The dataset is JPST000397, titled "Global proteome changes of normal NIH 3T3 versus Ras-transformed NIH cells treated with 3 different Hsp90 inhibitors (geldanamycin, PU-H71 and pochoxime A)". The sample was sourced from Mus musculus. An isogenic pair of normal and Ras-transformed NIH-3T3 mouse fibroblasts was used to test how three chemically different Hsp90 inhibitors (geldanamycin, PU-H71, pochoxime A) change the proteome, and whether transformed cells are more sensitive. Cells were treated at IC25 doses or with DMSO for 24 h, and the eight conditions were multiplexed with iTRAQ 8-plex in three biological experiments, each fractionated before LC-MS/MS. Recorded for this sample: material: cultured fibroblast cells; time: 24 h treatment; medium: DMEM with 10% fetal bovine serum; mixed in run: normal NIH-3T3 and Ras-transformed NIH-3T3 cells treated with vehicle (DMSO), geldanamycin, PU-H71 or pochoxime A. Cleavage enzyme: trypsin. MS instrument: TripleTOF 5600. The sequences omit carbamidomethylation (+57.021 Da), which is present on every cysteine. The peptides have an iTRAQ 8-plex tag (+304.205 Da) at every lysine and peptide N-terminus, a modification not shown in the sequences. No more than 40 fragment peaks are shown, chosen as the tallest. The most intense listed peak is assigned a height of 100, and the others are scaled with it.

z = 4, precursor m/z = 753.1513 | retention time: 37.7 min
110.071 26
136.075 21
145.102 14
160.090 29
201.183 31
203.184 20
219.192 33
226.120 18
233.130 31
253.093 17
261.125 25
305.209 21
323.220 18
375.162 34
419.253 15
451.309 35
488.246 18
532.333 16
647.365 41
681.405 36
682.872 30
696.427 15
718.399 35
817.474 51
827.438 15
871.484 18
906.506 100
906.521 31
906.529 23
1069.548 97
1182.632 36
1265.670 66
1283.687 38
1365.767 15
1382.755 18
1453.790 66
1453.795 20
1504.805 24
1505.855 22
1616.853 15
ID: NLDAVHDITVAYPYNIPQTEK
Estimated confidence: secure, 99%
Modified residues: only the fixed ones; Chemical formula: C122[13C]14H213N33[15N]2O41; Precursor mass error: -10.2 ppm; Share of listed intensity explained: 63%; Backbone bonds with an ion: 14 of 20; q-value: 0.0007; From protein: Lysocardiolipin acyltransferase 1 (Lclat1, Q3UN02); Residues: 212-232; Protein's organism: Mus musculus; Neutral mass: 3008.576 Da
Matched peaks:
110.071 26 imm(H)
136.075 21 imm(Y)
145.102 14 ?
160.090 29 ?
201.183 31 ?
203.184 20 ?
219.192 33 ?
226.120 18 ?
233.130 31 internal YP-28
253.093 17 internal HD
261.125 25 internal YP
305.209 21 cleaved tag
323.220 18 ?
375.162 34 internal PYN
419.253 15 b1
451.309 35 y1
488.246 18 internal PYNI
532.333 16 b2
647.365 41 b3
681.405 36 y3
682.872 30 b10-18(2+)
696.427 15 ?
718.399 35 b4
817.474 51 b5
827.438 15 ?
871.484 18 ?
906.506 100 ?
906.521 31 y5
906.529 23 ?
1069.548 97 b7
1182.632 36 b8
1265.670 66 b9-18
1283.687 38 b9
1365.767 15 ?
1382.755 18 b10
1453.790 66 ?
1453.795 20 b11
1504.805 24 ?
1505.855 22 ?
1616.853 15 b12